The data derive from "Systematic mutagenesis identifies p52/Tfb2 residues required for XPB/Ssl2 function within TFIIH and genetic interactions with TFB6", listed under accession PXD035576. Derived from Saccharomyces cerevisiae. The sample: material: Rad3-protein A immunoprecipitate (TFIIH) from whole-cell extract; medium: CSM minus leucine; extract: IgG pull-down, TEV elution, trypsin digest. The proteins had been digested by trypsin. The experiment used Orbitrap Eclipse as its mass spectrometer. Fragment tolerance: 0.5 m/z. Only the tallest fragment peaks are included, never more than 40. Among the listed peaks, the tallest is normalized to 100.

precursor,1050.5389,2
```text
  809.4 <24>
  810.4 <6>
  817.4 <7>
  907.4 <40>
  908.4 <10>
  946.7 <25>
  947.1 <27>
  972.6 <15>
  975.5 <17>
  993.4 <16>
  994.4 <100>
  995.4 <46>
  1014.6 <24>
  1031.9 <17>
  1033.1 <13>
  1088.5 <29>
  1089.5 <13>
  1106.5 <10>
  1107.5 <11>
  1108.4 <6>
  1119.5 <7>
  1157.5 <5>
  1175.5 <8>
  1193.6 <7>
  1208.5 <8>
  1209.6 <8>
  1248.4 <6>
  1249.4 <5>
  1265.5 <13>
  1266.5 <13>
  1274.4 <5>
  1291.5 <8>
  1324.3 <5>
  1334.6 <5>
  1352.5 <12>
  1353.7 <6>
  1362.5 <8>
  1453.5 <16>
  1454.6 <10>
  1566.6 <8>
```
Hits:
1. FSSVIITSGTISPLDM[Oxidation]YPR (98%)
Molecular formula: C94H150N22O30S; Theoretical neutral mass: 2099.0609 Da; Matched intensity: 67%; Protein: General transcription and DNA repair factor IIH helicase subunit XPD/RAD3 (RAD3, P06839); Protein positions: 453-471; Taxon: Saccharomyces cerevisiae
Fragment annotation:
907.4  y7
994.4  y8
1107.5  y9
1208.5  y10
1265.5  y11
1352.5  y12
1453.5  y13
1566.6  y14
993.4  b10
1106.5  b11
1193.6  b12
1248.4  y11-NH3
1334.6  y12-H2O
817.4  b8-H2O
975.5  b10-H2O
1088.5  b11-H2O
1175.5  b12-H2O
908.4  y7 isotope
995.4  y8 isotope
1108.4  y9 isotope
1209.6  y10 isotope
1249.4  y11-NH3 isotope
1266.5  y11 isotope
1353.7  y12 isotope
1454.6  y13 isotope